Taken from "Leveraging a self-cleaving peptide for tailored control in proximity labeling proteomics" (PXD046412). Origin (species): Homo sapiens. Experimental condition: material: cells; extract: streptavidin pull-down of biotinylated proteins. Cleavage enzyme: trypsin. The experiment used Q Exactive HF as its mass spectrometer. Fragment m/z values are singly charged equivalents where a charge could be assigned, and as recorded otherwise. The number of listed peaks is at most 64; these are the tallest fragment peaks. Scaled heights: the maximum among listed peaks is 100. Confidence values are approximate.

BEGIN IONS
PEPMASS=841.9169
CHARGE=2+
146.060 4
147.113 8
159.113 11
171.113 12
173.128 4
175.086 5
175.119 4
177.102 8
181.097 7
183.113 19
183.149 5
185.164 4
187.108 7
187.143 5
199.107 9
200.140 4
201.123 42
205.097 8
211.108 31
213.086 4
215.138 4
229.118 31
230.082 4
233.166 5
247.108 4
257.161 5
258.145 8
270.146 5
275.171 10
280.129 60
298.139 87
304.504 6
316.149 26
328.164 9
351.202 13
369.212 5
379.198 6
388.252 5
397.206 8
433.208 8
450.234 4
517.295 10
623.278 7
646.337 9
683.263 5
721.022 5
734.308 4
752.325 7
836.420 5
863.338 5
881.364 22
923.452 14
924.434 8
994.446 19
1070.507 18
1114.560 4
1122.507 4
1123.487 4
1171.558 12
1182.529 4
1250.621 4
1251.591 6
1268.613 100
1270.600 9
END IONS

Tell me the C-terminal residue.
K = lysine.

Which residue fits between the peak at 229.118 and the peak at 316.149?
Taking the difference yields 87.031, in agreement with serine (S), residue mass 87.032.

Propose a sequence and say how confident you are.
EVSVPTFSW[Trp->Kynurenin]EEIQK
Chance of being right: 90%

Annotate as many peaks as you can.
147.113: y1; 159.113: VS-CO internal; 171.113: PT-CO internal; 181.097: PT-H2O internal; 187.108: VS internal; 199.107: PT internal; 201.123: a2; 211.108: b2-H2O; 229.118: b2; 257.161: y2-H2O; 258.145: y2-NH3; 275.171: y2; 298.139: b3-H2O; 316.149: b3; 388.252: y3; 397.206: b4-H2O; 433.208: PTFS internal; 517.295: y4; 623.278: PTFSW[Trp->Kynurenin] internal; 646.337: y5; 752.325: PTFSW[Trp->Kynurenin]E internal; 836.420: y6; 923.452: y7; 1070.507: y8; 1171.558: y9; 1251.591: y10-NH3; 1268.613: y10

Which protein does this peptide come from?
Acyl-CoA 6-desaturase (FADS2, O95864), residues 15 to 28.

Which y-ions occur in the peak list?
y1, y2, y3, y4, y5, y6, y7, y8, y9 and y10.